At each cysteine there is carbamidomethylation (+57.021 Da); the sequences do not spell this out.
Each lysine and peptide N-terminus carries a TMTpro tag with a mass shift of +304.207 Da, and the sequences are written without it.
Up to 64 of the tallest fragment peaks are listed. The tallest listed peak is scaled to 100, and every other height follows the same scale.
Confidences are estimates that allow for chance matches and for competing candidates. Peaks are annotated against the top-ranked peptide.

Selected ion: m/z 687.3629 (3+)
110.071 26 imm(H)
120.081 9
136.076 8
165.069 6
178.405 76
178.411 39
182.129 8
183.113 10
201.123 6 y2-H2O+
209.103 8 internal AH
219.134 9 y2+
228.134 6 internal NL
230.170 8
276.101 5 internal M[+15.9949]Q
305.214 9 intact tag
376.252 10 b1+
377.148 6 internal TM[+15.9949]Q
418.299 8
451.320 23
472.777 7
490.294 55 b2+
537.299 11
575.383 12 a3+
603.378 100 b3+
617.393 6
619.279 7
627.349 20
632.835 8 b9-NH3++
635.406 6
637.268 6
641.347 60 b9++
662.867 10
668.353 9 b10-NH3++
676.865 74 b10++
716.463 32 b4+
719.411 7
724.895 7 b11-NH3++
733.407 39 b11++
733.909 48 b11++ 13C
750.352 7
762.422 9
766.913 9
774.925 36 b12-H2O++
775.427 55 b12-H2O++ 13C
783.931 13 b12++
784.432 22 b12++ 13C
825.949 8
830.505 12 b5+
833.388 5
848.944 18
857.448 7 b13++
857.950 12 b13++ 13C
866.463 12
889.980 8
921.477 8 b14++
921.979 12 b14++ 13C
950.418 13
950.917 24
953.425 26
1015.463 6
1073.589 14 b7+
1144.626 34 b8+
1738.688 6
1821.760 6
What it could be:
* ANLLNNEAHAITM[+15.9949]QVT, probability 99%
PTMs: oxidation on M13
Theoretical neutral mass: 2059.0693 Da
Precursor mass error: -1.2 ppm
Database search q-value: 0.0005
Cleavage: one end was not made by the enzyme

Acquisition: The analysed material came from Homo sapiens. Proteolysis was carried out with trypsin. MS instrument: Orbitrap Fusion Lumos | fragmentation: HCD.